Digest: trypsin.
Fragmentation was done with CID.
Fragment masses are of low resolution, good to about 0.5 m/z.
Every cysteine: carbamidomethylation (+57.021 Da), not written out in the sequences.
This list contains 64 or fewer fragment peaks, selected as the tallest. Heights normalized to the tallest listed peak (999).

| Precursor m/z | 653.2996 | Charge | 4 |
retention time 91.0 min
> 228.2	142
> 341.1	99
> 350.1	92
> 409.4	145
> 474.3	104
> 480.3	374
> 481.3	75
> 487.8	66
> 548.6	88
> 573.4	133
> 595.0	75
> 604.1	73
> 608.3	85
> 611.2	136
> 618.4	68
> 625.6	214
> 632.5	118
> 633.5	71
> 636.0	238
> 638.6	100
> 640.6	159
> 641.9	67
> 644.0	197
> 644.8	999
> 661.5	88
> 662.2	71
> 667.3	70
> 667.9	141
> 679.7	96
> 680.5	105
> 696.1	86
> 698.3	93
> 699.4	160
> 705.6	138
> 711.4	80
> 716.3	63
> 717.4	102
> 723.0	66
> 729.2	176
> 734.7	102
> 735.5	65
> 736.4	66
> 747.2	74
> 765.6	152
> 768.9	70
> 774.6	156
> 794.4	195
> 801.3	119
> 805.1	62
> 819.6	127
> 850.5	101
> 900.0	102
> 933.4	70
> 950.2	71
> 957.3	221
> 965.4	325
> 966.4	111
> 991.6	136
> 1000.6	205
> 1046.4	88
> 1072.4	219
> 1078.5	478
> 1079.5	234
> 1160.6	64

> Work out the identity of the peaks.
[(409.4, "y3 +AYR"), (480.3, "y4 +A"), (611.2, "y5 +M"), (698.3, "y6 +S"), (717.4, "y12²⁺"), (774.6, "y13²⁺ +N"), (573.4, "b5"), (900.0, "b15²⁺"), (957.3, "b16²⁺ +N"), (638.6, "b16³⁺"), (1000.6, "b17²⁺ +S"), (794.4, "y7-H2O"), (1072.4, "y9-NH3"), (933.4, "b8-NH3"), (1046.4, "b9-NH3"), (1160.6, "b10-NH3"), (991.6, "b17-H2O²⁺"), (481.3, "y4+i")]

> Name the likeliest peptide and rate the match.
TDKLDFDDLNSEKNYNSMAAYR
Est. probability: 0.99
Lower-ranked matches: none

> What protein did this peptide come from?
Retinol dehydrogenase 13 (A0A8W8I872), residues 192 to 213.

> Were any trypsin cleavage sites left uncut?
The missed-cleavage count is 2, with no cut after K3 and K13.

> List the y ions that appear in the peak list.
y3, y4, y5, y6, y12 and y13.

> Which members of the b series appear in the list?
b5, b15, b16 and b17.